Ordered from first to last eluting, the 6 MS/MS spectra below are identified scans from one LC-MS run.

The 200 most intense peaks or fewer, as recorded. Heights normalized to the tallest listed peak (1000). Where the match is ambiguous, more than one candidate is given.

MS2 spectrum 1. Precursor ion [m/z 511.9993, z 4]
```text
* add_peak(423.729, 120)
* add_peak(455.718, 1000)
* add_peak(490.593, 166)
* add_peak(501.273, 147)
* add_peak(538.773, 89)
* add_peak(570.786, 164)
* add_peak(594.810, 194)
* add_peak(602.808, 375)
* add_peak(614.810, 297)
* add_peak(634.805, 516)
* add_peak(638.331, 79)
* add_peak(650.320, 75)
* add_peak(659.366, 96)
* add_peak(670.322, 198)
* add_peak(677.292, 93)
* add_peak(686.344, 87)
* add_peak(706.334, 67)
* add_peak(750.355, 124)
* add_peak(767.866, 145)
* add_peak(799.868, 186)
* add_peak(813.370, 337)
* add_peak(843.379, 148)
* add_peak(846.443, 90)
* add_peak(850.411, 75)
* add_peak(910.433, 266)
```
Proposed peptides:
- VFLSGDSAGANIVHHM(+15.99)AM(+15.99)R, 90%
Formula: C86H137N27O27S2; Monoisotopic mass: 2043.9619 Da; Matched intensity: 34%
Fragment assignments: 677.292 [y5] | 634.805 [y11 2+] | 670.322 [y12 2+] | 799.868 [y15 2+] | 843.379 [y16 2+] | 706.334 [b7] | 602.808 [y11-CH4SO 2+] | 767.866 [y15-CH4SO 2+]

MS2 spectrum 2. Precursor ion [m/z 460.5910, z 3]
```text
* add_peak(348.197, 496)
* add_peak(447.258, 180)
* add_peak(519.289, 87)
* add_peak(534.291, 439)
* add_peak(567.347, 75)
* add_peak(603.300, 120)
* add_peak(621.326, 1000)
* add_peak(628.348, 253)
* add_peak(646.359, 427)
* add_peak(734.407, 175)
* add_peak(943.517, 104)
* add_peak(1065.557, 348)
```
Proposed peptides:
- VSKPSFLSSVSNK, 90%
Formula: C61H102N16O20; Monoisotopic mass: 1378.7456 Da; Matched intensity: 76%
Fragment assignments: 447.258 [y4] | 534.291 [y5] | 621.326 [y6] | 734.407 [y7] | 1065.557 [y10] | 646.359 [b6] | 628.348 [b6-H2O]

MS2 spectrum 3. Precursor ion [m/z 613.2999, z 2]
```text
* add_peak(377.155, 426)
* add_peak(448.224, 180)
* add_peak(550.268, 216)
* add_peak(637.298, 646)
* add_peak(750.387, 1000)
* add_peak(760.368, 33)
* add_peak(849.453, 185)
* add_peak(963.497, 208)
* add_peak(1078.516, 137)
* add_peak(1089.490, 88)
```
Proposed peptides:
- FDNVLSGC[+71.0371]TAK, 90%
Fragment assignments: 550.268 [y5] | 637.298 [y6] | 750.387 [y7] | 849.453 [y8] | 963.497 [y9] | 1078.516 [y10]

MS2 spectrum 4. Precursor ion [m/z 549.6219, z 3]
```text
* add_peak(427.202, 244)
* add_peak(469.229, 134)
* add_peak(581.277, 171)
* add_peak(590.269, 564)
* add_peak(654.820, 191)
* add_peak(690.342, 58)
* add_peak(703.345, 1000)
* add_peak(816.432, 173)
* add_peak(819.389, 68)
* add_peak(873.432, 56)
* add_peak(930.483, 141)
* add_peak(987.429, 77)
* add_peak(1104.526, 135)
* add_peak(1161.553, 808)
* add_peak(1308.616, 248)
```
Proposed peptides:
- LKPFGC[+71.0371]NLLYHDR, 90%
Fragment assignments: 427.202 [y3] | 590.269 [y4] | 703.345 [y5] | 816.432 [y6] | 930.483 [y7] | 1104.526 [y8] | 1161.553 [y9] | 581.277 [y9 2+] | 1308.616 [y10] | 654.820 [y10 2+] | 469.229 [y11 3+]

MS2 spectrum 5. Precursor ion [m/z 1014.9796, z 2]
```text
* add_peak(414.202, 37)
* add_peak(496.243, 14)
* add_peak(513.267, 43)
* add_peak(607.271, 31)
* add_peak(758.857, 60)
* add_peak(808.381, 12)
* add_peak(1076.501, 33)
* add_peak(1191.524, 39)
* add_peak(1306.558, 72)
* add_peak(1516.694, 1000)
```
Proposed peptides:
- ADLNVPLDDNQNITDDTR, 90%
Formula: C82H133N25O35; Monoisotopic mass: 2027.9396 Da; Matched intensity: 100%
Fragment assignments: 607.271 [y5] | 1076.501 [y9] | 1191.524 [y10] | 1306.558 [y11] | 1516.694 [y13] | 758.857 [y13 2+] | 808.381 [y14 2+] | 414.202 [b4] | 513.267 [b5] | 496.243 [b5-NH3]

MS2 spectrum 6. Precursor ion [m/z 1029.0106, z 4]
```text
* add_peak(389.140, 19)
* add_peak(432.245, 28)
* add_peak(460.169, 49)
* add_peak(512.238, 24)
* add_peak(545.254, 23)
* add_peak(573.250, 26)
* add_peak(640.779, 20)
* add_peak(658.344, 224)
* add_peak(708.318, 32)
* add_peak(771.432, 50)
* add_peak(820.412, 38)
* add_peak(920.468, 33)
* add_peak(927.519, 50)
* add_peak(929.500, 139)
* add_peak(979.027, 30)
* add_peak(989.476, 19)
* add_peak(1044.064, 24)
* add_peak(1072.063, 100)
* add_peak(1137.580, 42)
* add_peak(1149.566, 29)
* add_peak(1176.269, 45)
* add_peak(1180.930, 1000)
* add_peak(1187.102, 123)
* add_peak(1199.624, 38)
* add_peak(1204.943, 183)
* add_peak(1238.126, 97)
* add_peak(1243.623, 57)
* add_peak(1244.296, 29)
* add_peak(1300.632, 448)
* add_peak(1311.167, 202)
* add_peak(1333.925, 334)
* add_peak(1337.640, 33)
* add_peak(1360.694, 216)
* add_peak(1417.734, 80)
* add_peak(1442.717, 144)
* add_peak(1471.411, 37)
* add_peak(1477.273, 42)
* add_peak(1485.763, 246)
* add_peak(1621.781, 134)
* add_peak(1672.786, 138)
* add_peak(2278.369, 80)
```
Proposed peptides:
- ITGDDAPGETWHIVFTTEGEVPYREGQSIGVIPEGIDK, 90%
Formula: C183H278N46O62; Monoisotopic mass: 4112.0015 Da; Matched intensity: 58%
Fragment assignments: 432.245 [y4] | 658.344 [y6] | 771.432 [y7] | 927.519 [y9] | 929.500 [y17 2+] | 979.027 [y18 2+] | 1072.063 [y20 2+] | 1187.102 [y22 2+] | 1311.167 [y24 2+] | 1360.694 [y25 2+] | 1485.763 [y27 2+] | 1180.930 [y32 3+] | 573.250 [b6] | 640.779 [b12 2+] | 920.468 [y17-H2O 2+] | 1477.273 [y27-NH3 2+] | 1621.781 [b15-H2O] | 545.254 [a6] | 512.238 [internal PEGID]

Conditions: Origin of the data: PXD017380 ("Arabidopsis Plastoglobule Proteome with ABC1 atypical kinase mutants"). Organism of origin: Arabidopsis thaliana. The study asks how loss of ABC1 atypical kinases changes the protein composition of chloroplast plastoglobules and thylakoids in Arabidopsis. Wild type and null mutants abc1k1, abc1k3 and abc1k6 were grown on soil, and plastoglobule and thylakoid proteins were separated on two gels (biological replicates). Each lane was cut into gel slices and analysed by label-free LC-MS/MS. The sample: strain: Col-0; time: 2.5 weeks growth; medium: soil, 16 hour photoperiod. Protein cleavage by trypsin. Instrument | Q Exactive.